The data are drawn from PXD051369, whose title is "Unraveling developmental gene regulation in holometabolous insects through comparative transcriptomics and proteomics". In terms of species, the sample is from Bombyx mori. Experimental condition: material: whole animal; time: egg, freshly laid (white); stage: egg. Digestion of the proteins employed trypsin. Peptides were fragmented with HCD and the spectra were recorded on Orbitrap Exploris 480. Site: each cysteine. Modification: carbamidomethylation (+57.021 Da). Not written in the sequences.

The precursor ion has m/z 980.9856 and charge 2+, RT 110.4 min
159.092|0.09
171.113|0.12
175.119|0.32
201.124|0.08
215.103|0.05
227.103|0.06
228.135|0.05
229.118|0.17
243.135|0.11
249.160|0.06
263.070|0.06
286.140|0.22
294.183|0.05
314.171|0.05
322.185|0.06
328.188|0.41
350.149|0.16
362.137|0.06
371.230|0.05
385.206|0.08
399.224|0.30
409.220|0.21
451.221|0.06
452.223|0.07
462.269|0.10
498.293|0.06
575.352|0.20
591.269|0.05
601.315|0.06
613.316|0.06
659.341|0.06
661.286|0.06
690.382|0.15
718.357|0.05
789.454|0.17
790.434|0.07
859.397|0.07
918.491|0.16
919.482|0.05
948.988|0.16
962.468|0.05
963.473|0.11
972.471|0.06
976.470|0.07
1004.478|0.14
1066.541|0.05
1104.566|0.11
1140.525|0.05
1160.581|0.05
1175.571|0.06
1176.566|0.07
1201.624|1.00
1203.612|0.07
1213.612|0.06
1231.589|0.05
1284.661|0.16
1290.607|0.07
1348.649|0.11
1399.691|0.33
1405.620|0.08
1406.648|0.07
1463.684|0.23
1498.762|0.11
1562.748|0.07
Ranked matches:
1) LDVAVDM(ox)PWEVDLSSLR	0.99
PTMs: oxidation on M7; Molecular formula: C86H137N21O29S; Precursor mass error: -2.3 ppm; Explained intensity: 69%; Cleavages seen: 13 of 16; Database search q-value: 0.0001; Organism: Bombyx mori
Peak identities:
159.092|0.09 = immonium W
171.113|0.12 = internal VA
175.119|0.32 = y1
201.124|0.08 = a2
215.103|0.05 = internal DV
227.103|0.06 = ?
228.135|0.05 = ?
229.118|0.17 = b2
243.135|0.11 = ?
249.160|0.06 = ?
263.070|0.06 = internal DM(ox)
286.140|0.22 = internal DVA
294.183|0.05 = ?
314.171|0.05 = ?
322.185|0.06 = ?
328.188|0.41 = b3
350.149|0.16 = ?
362.137|0.06 = internal VDM(ox)
371.230|0.05 = a4
385.206|0.08 = internal DVAV
399.224|0.30 = b4
409.220|0.21 = ?
451.221|0.06 = ?
452.223|0.07 = ?
462.269|0.10 = y4
498.293|0.06 = b5
575.352|0.20 = y5
591.269|0.05 = ?
601.315|0.06 = y10^2
613.316|0.06 = b6
659.341|0.06 = ?
661.286|0.06 = ?
690.382|0.15 = y6
718.357|0.05 = ?
789.454|0.17 = y7
790.434|0.07 = ?
859.397|0.07 = ?
918.491|0.16 = y8
919.482|0.05 = ?
948.988|0.16 = precursor-CH4SO^2
962.468|0.05 = ?
963.473|0.11 = ?
972.471|0.06 = precursor-NH3^2
976.470|0.07 = ?
1004.478|0.14 = ?
1066.541|0.05 = ?
1104.566|0.11 = y9
1140.525|0.05 = ?
1160.581|0.05 = ?
1175.571|0.06 = ?
1176.566|0.07 = ?
1201.624|1.00 = y10
1203.612|0.07 = ?
1213.612|0.06 = ?
1231.589|0.05 = ?
1284.661|0.16 = y11-CH4SO
1290.607|0.07 = ?
1348.649|0.11 = y11
1399.691|0.33 = y12-CH4SO
1405.620|0.08 = ?
1406.648|0.07 = ?
1463.684|0.23 = y12
1498.762|0.11 = y13-CH4SO
1562.748|0.07 = y13